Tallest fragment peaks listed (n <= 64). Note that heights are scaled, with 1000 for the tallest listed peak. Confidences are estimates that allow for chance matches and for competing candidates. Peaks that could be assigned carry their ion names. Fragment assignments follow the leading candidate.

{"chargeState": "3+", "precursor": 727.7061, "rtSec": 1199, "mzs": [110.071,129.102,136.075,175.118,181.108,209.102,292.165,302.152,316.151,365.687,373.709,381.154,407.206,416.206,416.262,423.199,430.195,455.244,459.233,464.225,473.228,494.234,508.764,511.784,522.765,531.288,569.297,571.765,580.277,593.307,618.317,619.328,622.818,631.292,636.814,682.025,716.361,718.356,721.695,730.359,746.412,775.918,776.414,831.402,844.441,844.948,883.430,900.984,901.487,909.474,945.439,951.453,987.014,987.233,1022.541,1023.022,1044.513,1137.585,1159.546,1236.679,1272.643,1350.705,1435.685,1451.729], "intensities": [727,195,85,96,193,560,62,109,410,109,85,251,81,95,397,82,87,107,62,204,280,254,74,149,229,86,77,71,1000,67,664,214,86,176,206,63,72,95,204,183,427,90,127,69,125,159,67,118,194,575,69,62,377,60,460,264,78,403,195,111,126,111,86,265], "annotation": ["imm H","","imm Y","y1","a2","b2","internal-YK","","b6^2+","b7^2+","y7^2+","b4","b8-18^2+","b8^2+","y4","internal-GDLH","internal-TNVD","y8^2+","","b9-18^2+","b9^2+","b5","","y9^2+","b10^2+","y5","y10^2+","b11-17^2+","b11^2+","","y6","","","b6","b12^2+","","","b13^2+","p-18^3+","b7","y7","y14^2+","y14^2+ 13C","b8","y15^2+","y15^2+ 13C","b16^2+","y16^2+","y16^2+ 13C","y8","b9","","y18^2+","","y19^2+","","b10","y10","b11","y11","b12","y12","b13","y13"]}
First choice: HAGDLHVTNVDIYKSDGIAR
Confidence: 99%
Bonds covered: 16 of 19
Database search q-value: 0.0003
Protein match: FAD-binding protein (CPZ25_013410, A0A4P9CC13)
Location: 352-371
Taxon: Eubacterium maltosivorans
Observed mass: 2180.096 Da
Stretches of unproven order: G3-D4, G17-A19

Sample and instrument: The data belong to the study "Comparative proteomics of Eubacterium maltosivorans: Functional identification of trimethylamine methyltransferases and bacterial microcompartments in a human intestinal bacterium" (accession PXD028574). Sample from Eubacterium maltosivorans. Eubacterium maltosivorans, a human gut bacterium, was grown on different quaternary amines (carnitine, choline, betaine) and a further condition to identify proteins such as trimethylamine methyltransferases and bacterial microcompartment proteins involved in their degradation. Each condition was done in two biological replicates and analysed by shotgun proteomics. The protease used was trypsin. MS2 spectra: HCD, acquired on Orbitrap Exploris 480.